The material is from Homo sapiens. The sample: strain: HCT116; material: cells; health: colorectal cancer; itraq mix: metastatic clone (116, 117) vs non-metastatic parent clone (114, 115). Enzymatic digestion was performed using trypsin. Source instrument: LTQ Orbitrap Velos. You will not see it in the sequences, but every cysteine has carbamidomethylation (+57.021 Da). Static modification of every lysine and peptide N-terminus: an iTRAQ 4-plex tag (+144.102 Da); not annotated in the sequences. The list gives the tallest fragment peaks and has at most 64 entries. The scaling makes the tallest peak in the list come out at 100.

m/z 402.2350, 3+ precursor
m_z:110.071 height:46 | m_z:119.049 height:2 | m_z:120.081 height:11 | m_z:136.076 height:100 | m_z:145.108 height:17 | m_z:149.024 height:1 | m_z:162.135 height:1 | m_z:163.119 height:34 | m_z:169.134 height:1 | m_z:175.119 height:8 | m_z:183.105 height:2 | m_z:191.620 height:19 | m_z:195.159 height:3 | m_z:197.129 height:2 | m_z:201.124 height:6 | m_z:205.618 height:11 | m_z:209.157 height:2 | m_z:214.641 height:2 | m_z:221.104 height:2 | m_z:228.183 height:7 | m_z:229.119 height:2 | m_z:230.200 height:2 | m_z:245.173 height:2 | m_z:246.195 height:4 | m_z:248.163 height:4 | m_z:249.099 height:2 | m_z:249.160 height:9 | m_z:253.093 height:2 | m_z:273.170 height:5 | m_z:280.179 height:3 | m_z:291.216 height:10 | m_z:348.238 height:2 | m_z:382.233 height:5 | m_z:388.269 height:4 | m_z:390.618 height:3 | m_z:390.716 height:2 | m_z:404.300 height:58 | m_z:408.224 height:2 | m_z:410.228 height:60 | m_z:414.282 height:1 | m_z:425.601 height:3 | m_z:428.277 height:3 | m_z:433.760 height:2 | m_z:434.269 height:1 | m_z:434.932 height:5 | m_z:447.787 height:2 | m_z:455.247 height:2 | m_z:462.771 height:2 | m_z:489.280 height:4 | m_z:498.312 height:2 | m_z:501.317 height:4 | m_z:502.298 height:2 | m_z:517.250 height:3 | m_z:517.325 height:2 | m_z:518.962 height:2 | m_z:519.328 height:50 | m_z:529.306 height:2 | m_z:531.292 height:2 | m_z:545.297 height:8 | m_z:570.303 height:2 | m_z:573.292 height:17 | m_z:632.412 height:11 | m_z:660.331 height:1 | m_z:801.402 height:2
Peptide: QHYIDLK, 99%
Mods: only the fixed ones; Chemical formula: C50[13C]6H89N13[15N]2O14; Calculated monoisotopic mass: 1203.6855 Da
Fragment annotation: 110.071 is imm H; 136.076 is imm Y; 145.108 is intact tag; 201.124 is internal-ID-CO; 205.618 is b2++; 229.119 is internal-ID; 245.173 is a1; 273.170 is b1; 291.216 is y1; 382.233 is a2; 404.300 is y2; 410.228 is b2; 501.317 is y3-H2O; 502.298 is y3-NH3; 519.328 is y3; 545.297 is a3; 573.292 is b3; 632.412 is y4; 801.402 is b5